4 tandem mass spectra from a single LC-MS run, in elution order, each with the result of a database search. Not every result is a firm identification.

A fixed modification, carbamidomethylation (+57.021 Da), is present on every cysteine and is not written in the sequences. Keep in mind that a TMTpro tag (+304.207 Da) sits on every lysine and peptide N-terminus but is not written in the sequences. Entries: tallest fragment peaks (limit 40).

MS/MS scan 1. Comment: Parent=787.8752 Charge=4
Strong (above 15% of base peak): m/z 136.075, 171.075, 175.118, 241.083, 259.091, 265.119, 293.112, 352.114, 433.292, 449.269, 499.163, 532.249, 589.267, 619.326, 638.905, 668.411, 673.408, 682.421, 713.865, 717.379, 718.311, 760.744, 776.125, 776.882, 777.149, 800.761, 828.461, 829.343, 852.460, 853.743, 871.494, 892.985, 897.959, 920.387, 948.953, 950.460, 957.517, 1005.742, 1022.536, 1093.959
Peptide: KAGPLGGSSYEEEEEEEEGGGGGER isolated at M+1
Confidence: 90%
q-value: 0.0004
Source protein: Nectin-1 (NECTIN1, Q15223)
Species: Homo sapiens
Annotated peaks: {"b11(2+)": 828.461, "b9-18(2+)": 673.408, "b13(2+)": 957.517, "y7": 589.267, "immonium Y": 136.075, "internal-EE-18": 241.083, "y9-18": 829.343, "b9(2+)": 682.421, "internal-EE": 259.091, "b3(2+)": 433.292, "y8": 718.311, "y1": 175.118, "y6": 532.249, "internal-YE": 293.112, "internal-YE-28": 265.119, "b12(2+)": 892.985, "b8(2+)": 638.905}

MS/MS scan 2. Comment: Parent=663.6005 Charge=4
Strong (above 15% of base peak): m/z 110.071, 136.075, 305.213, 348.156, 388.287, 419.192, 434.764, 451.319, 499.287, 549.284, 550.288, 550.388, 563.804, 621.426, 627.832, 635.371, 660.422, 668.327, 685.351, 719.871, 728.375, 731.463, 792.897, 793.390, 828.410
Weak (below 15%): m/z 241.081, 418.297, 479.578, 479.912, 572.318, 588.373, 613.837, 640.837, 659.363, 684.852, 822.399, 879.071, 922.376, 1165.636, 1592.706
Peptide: LLEAHEEQNSEAYT(-h2o)EAVK
Confidence: 60%
Competing matches: LLEAHEEQNSEAYTE(-h2o)AVK (prob. 25%)
Positional isomers that this scan does not fully resolve.
Source protein: Beta-soluble NSF attachment protein (NAPB, Q9H115)
Species: Homo sapiens
Annotated peaks, assuming the first: {"y1": 451.319, "immonium Y": 136.075, "b12(2+)": 828.410, "immonium H": 110.071, "b10(2+)": 728.375, "b6(2+)": 499.287, "cleaved tag": 305.213, "b3": 660.422, "b8(2+)": 627.832, "b5(2+)": 434.764, "y3": 621.426, "y2": 550.388, "b7(2+)": 563.804, "b4": 731.463, "b11(2+)": 792.897, "b10-17(2+)": 719.871, "b1": 418.297, "b9(2+)": 684.852}

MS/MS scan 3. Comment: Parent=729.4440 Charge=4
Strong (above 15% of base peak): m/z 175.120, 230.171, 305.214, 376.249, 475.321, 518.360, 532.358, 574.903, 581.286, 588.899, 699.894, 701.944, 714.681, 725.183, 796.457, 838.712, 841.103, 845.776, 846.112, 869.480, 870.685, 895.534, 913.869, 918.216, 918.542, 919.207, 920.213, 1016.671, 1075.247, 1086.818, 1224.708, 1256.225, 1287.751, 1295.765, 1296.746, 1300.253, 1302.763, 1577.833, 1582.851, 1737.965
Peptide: AVGKVIPELNGKLTGMAFR isolated at M+1
Confidence: 90%
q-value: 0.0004
Source protein: Glyceraldehyde-3-phosphate dehydrogenase (GAPDH, P04406)
Species: Homo sapiens
Annotated peaks: {"b6(2+)": 588.899, "b5(2+)": 532.358, "y13(2+)": 869.480, "b1": 376.249, "y13": 1737.965, "y1": 175.120, "b18(3+)": 913.869, "b8(2+)": 701.944, "cleaved tag": 305.214, "y10(2+)": 699.894, "y5": 581.286, "b2": 475.321}

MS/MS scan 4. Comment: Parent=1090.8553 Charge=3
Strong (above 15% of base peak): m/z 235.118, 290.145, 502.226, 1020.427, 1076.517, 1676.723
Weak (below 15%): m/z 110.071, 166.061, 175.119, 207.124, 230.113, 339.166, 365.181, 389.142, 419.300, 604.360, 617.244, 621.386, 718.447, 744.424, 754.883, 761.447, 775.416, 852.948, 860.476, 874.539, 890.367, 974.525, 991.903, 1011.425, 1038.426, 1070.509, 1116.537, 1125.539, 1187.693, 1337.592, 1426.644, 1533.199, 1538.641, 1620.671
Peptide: ALDRLQ(deam)EVPHEGPMCDLLWSDPDDR isolated at M+1
Confidence: 85%
Competing matches: another sequence or form (prob. 15%)
Annotated peaks: {"y4": 502.226, "y17(2+)": 1020.427, "y2": 290.145, "internal-PH": 235.118, "y14": 1676.723, "y1": 175.119, "y9": 1116.537, "internal-PH-28": 207.124, "y7": 890.367, "b3": 604.360, "immonium H": 110.071, "y5": 617.244, "y17-18(2+)": 1011.425, "internal-WSD": 389.142, "b17-17(2+)": 1125.539}

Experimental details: Material from Homo sapiens was analysed. The sample: run type: fraction series; material: spinal cord tissue; extract: high-pH reversed-phase peptide fraction; fraction: 55. The proteins were cleaved with trypsin. Peptides were fragmented with HCD and the spectra were recorded on Orbitrap Astral.